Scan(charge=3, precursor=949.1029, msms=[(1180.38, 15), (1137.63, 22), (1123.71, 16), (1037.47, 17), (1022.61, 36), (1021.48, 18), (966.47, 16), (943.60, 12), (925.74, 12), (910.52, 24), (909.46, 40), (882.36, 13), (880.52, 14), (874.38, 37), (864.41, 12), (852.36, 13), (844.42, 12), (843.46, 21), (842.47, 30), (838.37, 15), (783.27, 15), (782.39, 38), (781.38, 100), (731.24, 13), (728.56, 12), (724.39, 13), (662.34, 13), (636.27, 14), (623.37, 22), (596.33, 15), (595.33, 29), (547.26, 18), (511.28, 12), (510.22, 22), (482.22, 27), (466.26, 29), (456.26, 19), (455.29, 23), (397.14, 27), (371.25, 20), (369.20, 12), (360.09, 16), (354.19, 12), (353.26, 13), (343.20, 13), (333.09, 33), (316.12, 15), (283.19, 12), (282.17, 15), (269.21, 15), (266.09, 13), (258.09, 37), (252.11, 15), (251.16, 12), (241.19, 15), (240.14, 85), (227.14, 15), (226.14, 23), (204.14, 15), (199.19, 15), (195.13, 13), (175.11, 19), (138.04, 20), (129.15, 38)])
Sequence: GSIILDSGHLS[+79.9663]TASSSDDLKGEEGSFR (prob. 30%) or GSIILDS[+79.9663]GHLSTASSSDDLKGEEGSFR (prob. 25%) or GSIILDSGHLSTASSS[+79.9663]DDLKGEEGSFR (prob. 15%) or GSIILDSGHLSTAS[+79.9663]SSDDLKGEEGSFR (prob. 10%) or other (prob. 20%)
Positional isomers that this scan does not fully resolve.
Fragment annotation (first sequence):
- 175.11: y1
- 240.14: b3-H2O
- 258.09: b3
- 353.26: b4-H2O
- 371.25: b4
- 455.29: y8^2
- 466.26: y4
- 595.33: y5
- 596.33: y5 13C
- 724.39: y6
- 781.38: y7
- 782.39: y7 13C
- 842.47: b25^3
- 880.52: b9
- 909.46: y8
- 910.52: y8 13C
- 1022.61: y9
- 1137.63: y10

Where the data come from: The sample was prepared from Mus musculus. Run on Orbitrap Fusion Lumos. Fragment m/z values are accurate only to about 0.5.